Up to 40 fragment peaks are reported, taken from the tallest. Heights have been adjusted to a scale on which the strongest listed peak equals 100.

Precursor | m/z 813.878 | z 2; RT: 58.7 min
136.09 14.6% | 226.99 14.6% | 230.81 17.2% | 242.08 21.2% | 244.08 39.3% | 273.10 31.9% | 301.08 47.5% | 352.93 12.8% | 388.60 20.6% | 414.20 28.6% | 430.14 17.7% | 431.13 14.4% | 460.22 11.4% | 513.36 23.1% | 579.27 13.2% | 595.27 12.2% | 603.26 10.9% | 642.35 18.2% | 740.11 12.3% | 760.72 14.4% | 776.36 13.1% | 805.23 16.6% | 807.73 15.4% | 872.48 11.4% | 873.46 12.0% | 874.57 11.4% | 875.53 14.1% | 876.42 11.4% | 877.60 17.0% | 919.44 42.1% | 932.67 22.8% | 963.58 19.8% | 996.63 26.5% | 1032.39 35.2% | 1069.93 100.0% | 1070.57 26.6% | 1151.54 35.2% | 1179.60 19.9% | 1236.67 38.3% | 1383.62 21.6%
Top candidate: DQFGFINYEVGDSK[Label:13C(6)15N(2)] (almost certain, 99%)
Calculated mass: 1625.7453 Da
Cleavages seen: 9 of 13
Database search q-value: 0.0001
Protein: Cold shock domain-containing protein E1 (CSDE1, O75534)
Precursor neutral mass: 1625.741 Da
Peaks accounted for: 136.09: Y immonium | 226.99: b2-NH3 | 242.08: y2 | 244.08: b2 | 414.20: y4 | 430.14: b4-H2O | 460.22: y8++ | 513.36: y5 | 595.27: b5 | 642.35: y6 | 919.44: y8 | 1032.39: y9 | 1179.60: y10 | 1236.67: y11 | 1383.62: y12

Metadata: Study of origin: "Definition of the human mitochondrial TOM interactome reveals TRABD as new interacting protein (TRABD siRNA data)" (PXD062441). In terms of species, the sample is from Homo sapiens. Experimental condition: strain: HEK293 Flp-In T-REx; material: whole cell lysate; medium: SILAC DMEM high glucose with 10% dialyzed FBS; time: 72 h after siRNA transfection; silac mix: TRABD siRNA versus non-targeting siRNA. Peptides were generated by digestion with trypsin. Note that the data were acquired on Orbitrap Ascend with HCD fragmentation. Fragment tolerance: 0.5 m/z.